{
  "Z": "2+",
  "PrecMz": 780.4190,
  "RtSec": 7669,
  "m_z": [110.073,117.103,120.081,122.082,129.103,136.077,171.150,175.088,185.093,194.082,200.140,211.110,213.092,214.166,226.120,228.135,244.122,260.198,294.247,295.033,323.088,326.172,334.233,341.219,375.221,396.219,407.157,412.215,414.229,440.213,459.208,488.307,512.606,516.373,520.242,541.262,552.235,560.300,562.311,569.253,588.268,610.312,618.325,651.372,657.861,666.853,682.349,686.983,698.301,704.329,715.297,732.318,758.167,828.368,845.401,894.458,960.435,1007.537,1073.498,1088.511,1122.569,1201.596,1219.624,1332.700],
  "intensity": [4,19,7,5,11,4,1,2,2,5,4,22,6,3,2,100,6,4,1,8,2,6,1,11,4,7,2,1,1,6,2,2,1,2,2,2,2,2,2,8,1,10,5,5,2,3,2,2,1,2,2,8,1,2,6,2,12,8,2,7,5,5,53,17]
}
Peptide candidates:
1. VQLPDLNEYLDKL: favoured, 70%
2. VQLPDLNEYLDKI: outside chance, 25%
I/L variants: identical fragment masses.
Measured neutral mass: 1558.823 Da
Peak annotations for the leading candidate: imm Y = 136.077; a2 = 200.140; b2-NH3 = 211.110; b2 = 228.135; y2 = 260.198; LPD internal = 326.172; b3 = 341.219; y3 = 375.221; NEY internal = 407.157; PDLN internal = 440.213; y4 = 488.307; LNEY internal = 520.242; PDLNE internal = 569.253; y10(2+) = 610.312; y5 = 651.372; y11-H2O(2+) = 657.861; y11(2+) = 666.853; PDLNEY internal = 732.318; y7 = 894.458; y8 = 1007.537; y9 = 1122.569; y10-H2O = 1201.596; y10 = 1219.624; y11 = 1332.700

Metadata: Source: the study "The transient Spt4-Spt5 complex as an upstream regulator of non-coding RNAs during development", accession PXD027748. Material from Paramecium tetraurelia was analysed. Anti-FLAG M2 agarose immunoprecipitation from whole-cell lysates, glycine or 3xFLAG peptide elution; TCEP reduction, MMTS blocking, trypsin digestion; nanoACQUITY RP-18 nano-LC, 160 min ACN gradient, Q Exactive data-dependent MS/MS. Experimental condition: material: whole-cell extract; time: beginning of sexual cycle (meiosis); medium: WGP medium, then starved; extract: anti-FLAG immunoprecipitate. Peptides were generated by digestion with trypsin. Data acquired on Q Exactive.